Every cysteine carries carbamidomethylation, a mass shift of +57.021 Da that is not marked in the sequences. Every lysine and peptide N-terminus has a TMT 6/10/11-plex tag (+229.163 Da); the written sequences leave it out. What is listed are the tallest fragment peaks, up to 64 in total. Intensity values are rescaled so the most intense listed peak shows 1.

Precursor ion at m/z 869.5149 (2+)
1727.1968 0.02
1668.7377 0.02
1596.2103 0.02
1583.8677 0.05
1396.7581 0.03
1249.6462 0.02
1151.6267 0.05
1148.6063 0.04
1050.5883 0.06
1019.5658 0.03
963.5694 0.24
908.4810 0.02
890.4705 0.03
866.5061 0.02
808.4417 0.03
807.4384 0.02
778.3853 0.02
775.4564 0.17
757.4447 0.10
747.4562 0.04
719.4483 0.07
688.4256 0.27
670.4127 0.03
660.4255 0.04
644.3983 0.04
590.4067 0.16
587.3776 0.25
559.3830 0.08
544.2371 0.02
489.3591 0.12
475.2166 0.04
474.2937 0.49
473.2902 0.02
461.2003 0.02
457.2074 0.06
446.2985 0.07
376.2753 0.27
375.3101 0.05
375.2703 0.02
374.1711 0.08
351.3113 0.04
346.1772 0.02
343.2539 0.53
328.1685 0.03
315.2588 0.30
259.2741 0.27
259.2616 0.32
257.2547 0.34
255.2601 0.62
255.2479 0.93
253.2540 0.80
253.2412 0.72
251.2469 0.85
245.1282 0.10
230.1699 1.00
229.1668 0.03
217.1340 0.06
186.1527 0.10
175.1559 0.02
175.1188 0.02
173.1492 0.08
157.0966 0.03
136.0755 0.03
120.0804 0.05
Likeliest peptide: LMLTSPFETIK [0.99]
Modifications: only the fixed ones
Elemental formula: C75[13C]8H138N14[15N]2O21S
Precursor mass error: +0.0 ppm
Protein: Uncharacterized protein (MGAL_10B007857, A0A8B6DKJ4)
Location: 52-62
Species: Mytilus galloprovincialis
Measured neutral mass: 1737.015 Da
Peaks accounted for: 120.0804 imm. F | 230.1699 intact tag | 315.2588 a(1) | 328.1685 internal MLT-H2O | 343.2539 b(1) | 346.1772 internal MLT | 374.1711 internal PFE | 376.2753 y(1) | 446.2985 a(2) | 461.2003 internal SPFE | 474.2937 b(2) | 475.2166 internal PFET | 489.3591 y(2) | 559.3830 a(3) | 587.3776 b(3) | 590.4067 y(3) | 660.4255 a(4) | 670.4127 b(4)-H2O | 688.4256 b(4) | 719.4483 y(4) | 757.4447 b(5)-H2O | 775.4564 b(5) | 963.5694 y(6)

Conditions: Taxonomy: Mytilus galloprovincialis. Sample details: material: oocytes; multiplexed conditions: seawater control, DMSO 1.5 M, ethylene glycol 1.5 M, each cryoprotectant with flash freezing or monitored slow freezing; fraction: 7. Enzyme: trypsin. The instrument used was LTQ Orbitrap Elite.